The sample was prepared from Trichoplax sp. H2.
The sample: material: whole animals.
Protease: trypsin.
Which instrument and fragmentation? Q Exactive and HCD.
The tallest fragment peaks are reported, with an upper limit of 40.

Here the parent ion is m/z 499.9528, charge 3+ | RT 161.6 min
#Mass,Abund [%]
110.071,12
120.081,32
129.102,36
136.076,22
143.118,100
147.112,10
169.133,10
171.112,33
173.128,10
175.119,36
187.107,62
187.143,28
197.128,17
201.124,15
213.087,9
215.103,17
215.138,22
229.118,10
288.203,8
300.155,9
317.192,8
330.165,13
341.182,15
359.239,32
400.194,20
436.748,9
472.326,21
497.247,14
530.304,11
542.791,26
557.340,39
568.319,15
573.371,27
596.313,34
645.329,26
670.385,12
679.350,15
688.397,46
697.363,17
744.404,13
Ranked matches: {"NREPVTLDTLAIR": 0.99}
Elemental formula: C64H112N20O21
Calculated mass: 1496.8311 Da
Mass error: +3.7 ppm
Intensity explained: 34%
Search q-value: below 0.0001
Protein match: Small nuclear ribonucleoprotein Sm D1 (TRIADDRAFT_55621, B3RVE2)
Position in protein: 49-61
Order taken from the database: N1-E3
Assigned peaks:
| m/z | ion |
|---|---|
| 175.119 | y(1) |
| 288.203 | y(2) |
| 359.239 | y(3) |
| 472.326 | y(4) |
| 573.371 | y(5) |
| 688.397 | y(6) |
| 400.194 | b(3) |
| 497.247 | b(4) |
| 596.313 | b(5) |
| 697.363 | b(6) |
| 670.385 | y(6)-H2O |
| 679.350 | b(6)-H2O |
| 568.319 | a(5) |
| 330.165 | internal TLD |